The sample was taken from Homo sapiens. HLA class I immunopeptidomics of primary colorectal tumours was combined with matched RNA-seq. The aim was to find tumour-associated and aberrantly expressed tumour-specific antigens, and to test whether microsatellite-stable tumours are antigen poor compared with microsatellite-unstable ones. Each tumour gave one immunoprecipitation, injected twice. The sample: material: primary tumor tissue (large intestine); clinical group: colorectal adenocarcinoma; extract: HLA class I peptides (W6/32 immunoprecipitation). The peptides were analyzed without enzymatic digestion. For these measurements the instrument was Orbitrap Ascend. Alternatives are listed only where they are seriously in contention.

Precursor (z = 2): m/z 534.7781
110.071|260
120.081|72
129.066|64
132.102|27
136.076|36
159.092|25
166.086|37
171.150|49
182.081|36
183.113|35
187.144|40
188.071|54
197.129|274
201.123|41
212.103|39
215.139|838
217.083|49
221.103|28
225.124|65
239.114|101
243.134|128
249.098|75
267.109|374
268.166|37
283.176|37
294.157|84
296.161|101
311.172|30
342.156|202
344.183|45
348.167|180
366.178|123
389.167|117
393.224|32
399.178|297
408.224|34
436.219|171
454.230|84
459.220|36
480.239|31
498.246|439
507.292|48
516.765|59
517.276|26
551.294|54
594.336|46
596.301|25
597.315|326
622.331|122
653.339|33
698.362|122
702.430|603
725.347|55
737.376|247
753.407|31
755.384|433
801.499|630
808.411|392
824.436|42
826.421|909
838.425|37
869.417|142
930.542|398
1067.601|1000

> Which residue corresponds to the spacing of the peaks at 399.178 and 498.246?
Observed 99.068, residue mass 99.068, matched to valine (V).

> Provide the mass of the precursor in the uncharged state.
1067.542 Da; that is (m/z − 1.00728) times 2.

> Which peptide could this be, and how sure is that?
EIAGTVVGHW
Match confidence: very high
Other possibilities: n/a

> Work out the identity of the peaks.
110.071 imm. H, 129.066 internal AG, 159.092 imm. W, 183.113 internal TV-H2O, 201.123 internal TV, 215.139 a2, 225.124 b2-H2O, 243.134 b2, 294.157 internal VGH, 296.161 b3-H2O, 342.156 y2, 393.224 internal VVGH, 399.178 y3, 454.230 b5-H2O, 480.239 y4-H2O, 498.246 y4, 597.315 y5, 698.362 y6, 737.376 y7-H2O, 755.384 y7, 808.411 y8-H2O, 826.421 y8

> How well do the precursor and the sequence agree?
Theoretical m/z = 534.7773, thus error = +1.5 ppm.